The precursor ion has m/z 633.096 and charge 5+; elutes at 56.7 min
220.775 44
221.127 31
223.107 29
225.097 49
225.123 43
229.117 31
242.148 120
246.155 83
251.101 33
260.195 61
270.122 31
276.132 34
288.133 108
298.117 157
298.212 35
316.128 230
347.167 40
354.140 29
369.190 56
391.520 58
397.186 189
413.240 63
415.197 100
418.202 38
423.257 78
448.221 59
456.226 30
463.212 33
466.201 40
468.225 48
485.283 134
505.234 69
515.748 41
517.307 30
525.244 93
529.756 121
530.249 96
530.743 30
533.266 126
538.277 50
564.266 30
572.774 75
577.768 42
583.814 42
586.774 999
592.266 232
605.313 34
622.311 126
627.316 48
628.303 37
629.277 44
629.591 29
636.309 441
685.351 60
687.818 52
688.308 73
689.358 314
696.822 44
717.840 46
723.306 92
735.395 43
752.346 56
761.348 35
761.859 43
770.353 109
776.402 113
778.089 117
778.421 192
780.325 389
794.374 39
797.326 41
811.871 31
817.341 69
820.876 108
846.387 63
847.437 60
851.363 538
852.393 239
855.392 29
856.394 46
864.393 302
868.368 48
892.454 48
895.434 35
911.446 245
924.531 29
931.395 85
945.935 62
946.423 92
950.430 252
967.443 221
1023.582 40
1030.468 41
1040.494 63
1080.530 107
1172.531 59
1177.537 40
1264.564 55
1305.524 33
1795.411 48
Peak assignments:
| m/z | ion |
|---|---|
| 260.20 | y2 +LK |
| 423.26 | y3 +Y |
| 538.28 | y4 +D |
| 685.35 | y5 +F |
| 911.45 | y7 +PE |
| 456.23 | y7^2+ |
| 1040.49 | y8 +E |
| 1177.54 | y9 +H |
| 1264.56 | y10 +S |
| 696.82 | y11^2+ +Q |
| 770.35 | y12^2+ +F |
| 820.88 | y13^2+ +T |
| 864.39 | y14^2+ +S |
| 945.94 | y15^2+ +Y |
| 242.15 | b2 +IQ |
| 895.43 | b8 |
| 448.22 | b8^2+ |
| 529.76 | b9^2+ +Y |
| 1172.53 | b10 +N |
| 586.77 | b10^2+ |
| 391.52 | b10^3+ |
| 636.31 | b11^2+ +V |
| 717.84 | b12^2+ +Y |
| 761.35 | b13^2+ +S |
| 811.87 | b14^2+ +T |
| 687.82 | y11-H2O^2+ |
| 688.31 | y11-NH3^2+ |
| 855.39 | y14-H2O^2+ |
| 225.12 | b2-NH3 |
| 577.77 | b10-H2O^2+ |
| 752.35 | b13-H2O^2+ |
| 354.14 | internal-SHE |
| 468.23 | internal-SHSR |
Peptide call: IQSHSRGEYNVYSTFQSHEPEFDYLK - secure, 99%
Modified residues: none
Calculated mass: 3160.4526 Da
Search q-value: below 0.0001
Observed mass: 3160.444 Da

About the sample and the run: The origin of the sample is Homo sapiens. Conditions of this sample: strain: HEK293; material: cell lysate; extract: GFP-Trap affinity pull-down. Protease used: trypsin. Mass spectrometer: Q Exactive HF-X. Fragmentation method: HCD.